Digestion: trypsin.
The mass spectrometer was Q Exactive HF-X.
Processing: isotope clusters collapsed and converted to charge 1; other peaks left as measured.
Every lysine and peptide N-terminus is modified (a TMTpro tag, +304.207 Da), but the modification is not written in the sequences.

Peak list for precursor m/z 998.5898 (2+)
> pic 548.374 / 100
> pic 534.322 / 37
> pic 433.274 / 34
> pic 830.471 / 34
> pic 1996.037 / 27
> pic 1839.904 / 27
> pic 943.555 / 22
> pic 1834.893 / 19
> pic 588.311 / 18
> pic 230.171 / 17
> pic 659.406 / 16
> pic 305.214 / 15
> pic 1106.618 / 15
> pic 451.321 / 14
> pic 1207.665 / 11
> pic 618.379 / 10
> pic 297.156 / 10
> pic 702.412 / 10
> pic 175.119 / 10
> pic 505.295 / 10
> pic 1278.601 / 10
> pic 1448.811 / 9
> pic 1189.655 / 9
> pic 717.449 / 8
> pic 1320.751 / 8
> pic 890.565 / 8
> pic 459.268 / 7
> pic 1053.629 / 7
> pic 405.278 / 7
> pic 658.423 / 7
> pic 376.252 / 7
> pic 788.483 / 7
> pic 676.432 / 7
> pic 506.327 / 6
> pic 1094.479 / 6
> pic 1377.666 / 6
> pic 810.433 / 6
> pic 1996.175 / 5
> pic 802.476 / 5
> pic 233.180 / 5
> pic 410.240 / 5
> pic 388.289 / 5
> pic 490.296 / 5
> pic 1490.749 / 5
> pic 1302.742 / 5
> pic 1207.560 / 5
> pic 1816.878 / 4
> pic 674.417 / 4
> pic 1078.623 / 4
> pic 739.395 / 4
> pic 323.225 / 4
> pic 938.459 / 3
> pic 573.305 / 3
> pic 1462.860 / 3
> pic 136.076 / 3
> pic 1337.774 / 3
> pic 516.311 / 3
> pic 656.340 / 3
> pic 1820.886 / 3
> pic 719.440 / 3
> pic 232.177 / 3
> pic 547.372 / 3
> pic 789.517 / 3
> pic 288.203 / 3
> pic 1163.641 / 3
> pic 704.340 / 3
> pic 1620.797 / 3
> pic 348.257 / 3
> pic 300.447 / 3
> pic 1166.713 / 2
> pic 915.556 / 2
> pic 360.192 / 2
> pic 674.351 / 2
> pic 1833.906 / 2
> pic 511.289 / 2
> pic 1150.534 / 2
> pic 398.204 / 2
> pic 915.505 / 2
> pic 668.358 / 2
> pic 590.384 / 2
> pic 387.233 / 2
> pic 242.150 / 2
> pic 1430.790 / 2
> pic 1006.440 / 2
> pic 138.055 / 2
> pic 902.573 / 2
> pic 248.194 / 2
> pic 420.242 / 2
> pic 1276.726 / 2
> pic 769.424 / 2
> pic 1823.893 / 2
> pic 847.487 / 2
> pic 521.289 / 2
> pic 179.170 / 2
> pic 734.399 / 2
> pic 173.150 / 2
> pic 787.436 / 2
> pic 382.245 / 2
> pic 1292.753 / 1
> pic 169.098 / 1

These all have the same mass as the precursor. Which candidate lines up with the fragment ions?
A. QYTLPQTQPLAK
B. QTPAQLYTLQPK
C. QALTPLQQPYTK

Option B, QTPAQLYTLQPK. Matched b and y ions: 2 for A, 17 for B and 2 for C.

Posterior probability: 0.99
Fragment annotation: y1 = 451.321, y2 = 548.374, y3 = 676.432, y4 = 789.517, y5 = 890.565, y6 = 1053.629, y7 = 1166.713, y10 = 1462.860, b1 = 433.274, b2 = 534.322, b4 = 702.412, b5 = 830.471, b6 = 943.555, b7 = 1106.618, b8 = 1207.665, b9 = 1320.751, b10 = 1448.811, y3-H2O = 658.423, y3-NH3 = 659.406, b2-H2O = 516.311, b8-H2O = 1189.655, b9-H2O = 1302.742, b10-H2O = 1430.790, a1 = 405.278, a2 = 506.327, a4 = 674.417, a5 = 802.476, a6 = 915.556, a7 = 1078.623, a9 = 1292.753, p = 1996.175, internal PA = 169.098, internal QL = 242.150, internal PAQ = 297.156, internal TPAQ = 398.204, internal PAQL = 410.240, internal PAQLY = 573.305, internal PAQLYT = 674.351, imm(Y) = 136.076, cleaved tag = 305.214